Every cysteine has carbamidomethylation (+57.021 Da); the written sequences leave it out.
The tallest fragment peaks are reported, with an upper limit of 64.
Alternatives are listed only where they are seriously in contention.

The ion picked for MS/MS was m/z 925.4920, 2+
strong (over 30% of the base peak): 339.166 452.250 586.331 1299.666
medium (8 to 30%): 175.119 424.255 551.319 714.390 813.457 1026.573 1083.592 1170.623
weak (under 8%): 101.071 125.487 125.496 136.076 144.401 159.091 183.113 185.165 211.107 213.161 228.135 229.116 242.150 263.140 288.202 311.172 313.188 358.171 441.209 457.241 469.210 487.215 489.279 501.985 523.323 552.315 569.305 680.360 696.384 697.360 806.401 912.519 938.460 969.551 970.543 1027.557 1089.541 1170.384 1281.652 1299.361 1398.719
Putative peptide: GGIGLPGQSGSEGPVGPAGKK
Chance of being right: 60%
Lower-ranked matches: other [40%]
Annotated peaks:
y11	1026.57
y12	1083.59
y13	1170.62
b3	228.14
b7	552.32
b8	680.36
y14-NH3	1281.65
b10-H2O	806.40
immonium Q	101.07

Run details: Species listed for the study: Mycobacterium tuberculosis and Homo sapiens. Sample details: extract: FASP tryptic digest. Proteins were proteolysed with trypsin. Fragmentation was carried out by HCD, with Q Exactive as the instrument.